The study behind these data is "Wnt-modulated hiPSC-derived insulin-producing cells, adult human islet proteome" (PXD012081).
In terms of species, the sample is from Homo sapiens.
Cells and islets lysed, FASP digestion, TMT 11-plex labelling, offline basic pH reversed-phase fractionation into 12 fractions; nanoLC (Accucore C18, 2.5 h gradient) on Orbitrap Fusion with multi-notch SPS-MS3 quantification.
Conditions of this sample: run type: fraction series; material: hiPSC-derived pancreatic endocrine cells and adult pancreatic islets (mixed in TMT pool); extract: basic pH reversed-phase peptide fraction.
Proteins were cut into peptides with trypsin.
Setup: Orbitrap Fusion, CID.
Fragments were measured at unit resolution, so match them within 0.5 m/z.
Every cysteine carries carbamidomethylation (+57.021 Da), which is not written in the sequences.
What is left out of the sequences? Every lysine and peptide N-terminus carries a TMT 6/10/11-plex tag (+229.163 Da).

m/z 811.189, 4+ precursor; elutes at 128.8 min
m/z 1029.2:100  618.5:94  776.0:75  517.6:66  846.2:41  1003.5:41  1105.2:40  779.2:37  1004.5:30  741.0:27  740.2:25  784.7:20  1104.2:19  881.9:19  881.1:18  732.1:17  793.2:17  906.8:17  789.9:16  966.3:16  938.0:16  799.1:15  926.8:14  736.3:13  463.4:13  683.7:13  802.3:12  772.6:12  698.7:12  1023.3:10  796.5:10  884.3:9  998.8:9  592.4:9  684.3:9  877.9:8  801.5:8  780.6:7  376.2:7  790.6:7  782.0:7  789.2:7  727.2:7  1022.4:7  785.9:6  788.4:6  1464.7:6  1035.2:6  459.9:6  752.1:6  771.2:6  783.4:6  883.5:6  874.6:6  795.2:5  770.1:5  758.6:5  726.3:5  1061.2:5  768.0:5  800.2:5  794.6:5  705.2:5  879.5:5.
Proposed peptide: DSKEDSDMLAAGGKIESNLESK with an M+1 precursor [low, 45%] or anything else [low, 55%]
Measured neutral mass: 3240.727 Da (M+1 peak)
Ions assigned: 618.5 b7++ | 776.0 b10++ | 517.6 b5++ | 846.2 y12++ | 1003.5 y15++ | 881.9 y13++ | 906.8 y6 | 736.3 b15+++ | 463.4 y2 | 772.6 b3-NH3 | 698.7 b14+++ | 884.3 b19+++ | 592.4 y3 | 684.3 b8++ | 459.9 b4++ | 1061.2 y16++